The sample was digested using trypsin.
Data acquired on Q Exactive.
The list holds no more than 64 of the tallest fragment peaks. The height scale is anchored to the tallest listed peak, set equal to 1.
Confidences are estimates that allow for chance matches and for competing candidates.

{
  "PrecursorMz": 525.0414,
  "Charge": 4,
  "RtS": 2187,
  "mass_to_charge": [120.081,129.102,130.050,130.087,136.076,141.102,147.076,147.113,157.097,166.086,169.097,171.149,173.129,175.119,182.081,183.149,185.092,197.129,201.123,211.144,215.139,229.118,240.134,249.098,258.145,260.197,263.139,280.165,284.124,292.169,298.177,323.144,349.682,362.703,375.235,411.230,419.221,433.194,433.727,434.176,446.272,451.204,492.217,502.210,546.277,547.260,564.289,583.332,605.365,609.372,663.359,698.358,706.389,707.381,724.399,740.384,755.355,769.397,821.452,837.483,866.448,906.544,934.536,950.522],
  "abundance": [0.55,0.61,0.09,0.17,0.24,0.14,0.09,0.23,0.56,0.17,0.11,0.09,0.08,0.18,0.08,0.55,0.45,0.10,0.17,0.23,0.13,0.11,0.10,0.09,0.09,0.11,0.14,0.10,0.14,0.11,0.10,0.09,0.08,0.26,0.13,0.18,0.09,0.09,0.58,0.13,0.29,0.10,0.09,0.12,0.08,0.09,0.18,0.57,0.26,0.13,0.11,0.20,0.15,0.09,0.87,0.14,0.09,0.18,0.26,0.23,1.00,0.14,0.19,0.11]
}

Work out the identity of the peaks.
  157.10 a2
  175.12 y1
  185.09 b2
  280.17 b3-H2O
  284.12 PAD internal
  292.17 y5²⁺
  298.18 b3
  349.68 y6²⁺
  375.24 y3
  433.73 y8²⁺
  446.27 y4
  492.22 PADHA internal
  583.33 y5
  609.37 PIRIE internal
  698.36 y6
  724.40 PIRIED internal
  769.40 y7
  866.45 y8
  906.54 b8

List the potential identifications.
SPLPIRIEDPIPADHAISR
Confidence: 99%

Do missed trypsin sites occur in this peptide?
The chain stayed uncut after R6, which makes 1.

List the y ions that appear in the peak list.
y1, y3, y4, y5, y6, y7 and y8.

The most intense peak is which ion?
At m/z 866.448: y8, corresponding to the last 8 residues (PADHAISR), charge 1+.